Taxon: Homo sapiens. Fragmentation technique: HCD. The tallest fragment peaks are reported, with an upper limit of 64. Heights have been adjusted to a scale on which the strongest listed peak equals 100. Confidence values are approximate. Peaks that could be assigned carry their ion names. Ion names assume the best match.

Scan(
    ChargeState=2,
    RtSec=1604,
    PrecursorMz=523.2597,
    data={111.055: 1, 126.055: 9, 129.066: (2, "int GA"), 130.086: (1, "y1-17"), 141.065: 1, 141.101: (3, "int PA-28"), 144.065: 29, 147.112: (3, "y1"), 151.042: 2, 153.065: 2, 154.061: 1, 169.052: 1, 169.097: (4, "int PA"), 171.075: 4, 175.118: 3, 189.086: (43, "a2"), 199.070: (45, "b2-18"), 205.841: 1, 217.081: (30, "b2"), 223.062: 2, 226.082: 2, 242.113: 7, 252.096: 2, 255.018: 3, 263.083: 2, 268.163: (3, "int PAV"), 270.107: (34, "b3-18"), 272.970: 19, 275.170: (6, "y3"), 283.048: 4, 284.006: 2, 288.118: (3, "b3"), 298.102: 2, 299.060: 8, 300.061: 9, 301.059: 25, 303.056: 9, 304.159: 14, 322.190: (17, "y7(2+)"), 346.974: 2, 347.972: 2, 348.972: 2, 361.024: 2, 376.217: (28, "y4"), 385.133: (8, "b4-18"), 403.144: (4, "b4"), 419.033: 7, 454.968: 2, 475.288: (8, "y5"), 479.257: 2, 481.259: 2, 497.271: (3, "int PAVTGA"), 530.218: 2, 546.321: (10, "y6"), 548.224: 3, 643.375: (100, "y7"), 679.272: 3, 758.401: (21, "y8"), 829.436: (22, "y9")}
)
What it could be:
1. DTADPAVTGAK (secure)
Source protein: Ras-related protein Rab-3A (RAB3A, P20336); Residues: 192-202; Species: Homo sapiens; Precursor neutral mass: 1044.505 Da; Residues whose order the peaks leave open: D1-T2, G9-A10